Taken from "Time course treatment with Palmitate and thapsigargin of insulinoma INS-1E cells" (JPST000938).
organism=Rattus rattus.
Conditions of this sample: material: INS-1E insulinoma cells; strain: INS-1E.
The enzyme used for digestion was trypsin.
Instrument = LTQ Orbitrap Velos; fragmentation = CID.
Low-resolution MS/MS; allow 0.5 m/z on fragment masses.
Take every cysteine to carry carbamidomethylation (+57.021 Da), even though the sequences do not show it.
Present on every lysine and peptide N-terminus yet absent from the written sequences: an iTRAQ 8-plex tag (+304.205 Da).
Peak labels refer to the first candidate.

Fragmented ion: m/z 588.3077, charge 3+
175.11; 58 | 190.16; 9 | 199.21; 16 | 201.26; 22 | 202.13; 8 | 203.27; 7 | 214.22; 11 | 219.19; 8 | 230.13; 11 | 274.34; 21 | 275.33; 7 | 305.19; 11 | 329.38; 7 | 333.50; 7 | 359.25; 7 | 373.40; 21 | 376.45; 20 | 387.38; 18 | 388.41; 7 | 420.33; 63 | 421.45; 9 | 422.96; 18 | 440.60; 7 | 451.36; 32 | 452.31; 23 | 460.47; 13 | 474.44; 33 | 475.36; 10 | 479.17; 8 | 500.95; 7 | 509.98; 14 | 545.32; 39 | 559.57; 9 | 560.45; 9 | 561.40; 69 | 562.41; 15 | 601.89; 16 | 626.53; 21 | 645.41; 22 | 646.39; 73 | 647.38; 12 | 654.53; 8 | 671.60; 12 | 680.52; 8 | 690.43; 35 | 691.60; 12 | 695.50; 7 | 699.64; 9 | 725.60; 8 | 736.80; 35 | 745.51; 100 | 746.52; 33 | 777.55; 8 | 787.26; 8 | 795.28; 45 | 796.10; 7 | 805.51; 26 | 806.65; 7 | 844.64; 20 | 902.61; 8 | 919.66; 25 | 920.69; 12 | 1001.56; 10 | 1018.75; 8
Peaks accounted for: 175.11 (y1); 274.34 (y2); 387.38 (y3); 474.44 (y4); 561.40 (y5); 690.43 (y6); 805.51 (y7); 919.66 (y8); 460.47 (y8^2); 1018.75 (y9); 509.98 (y9^2); 559.57 (y10^2); 420.33 (b1); 646.39 (b3); 844.64 (b5); 422.96 (b5^2); 601.89 (b8^2); 645.41 (b9^2); 795.28 (b12^2); 902.61 (y8-NH3); 451.36 (y8-H2O^2); 1001.56 (y9-NH3); 500.95 (y9-H2O^2); 745.51 (b4 or b11^2); 421.45 (b1 M+1); 475.36 (y4 M+1); 562.41 (y5 M+1); 647.38 (b3 M+1); 691.60 (y6 M+1); 806.65 (y7 M+1); 920.69 (y8 M+1)
Best hit: DPEVVNDESSLVR
Certainty: 99%
PTMs: only the fixed ones
Precursor error: -2.2 ppm
Bonds covered: 11 of 12
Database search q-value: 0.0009
From protein: Beta-secretase 2 (Bace2, Q6IE75)
Protein positions: 498-510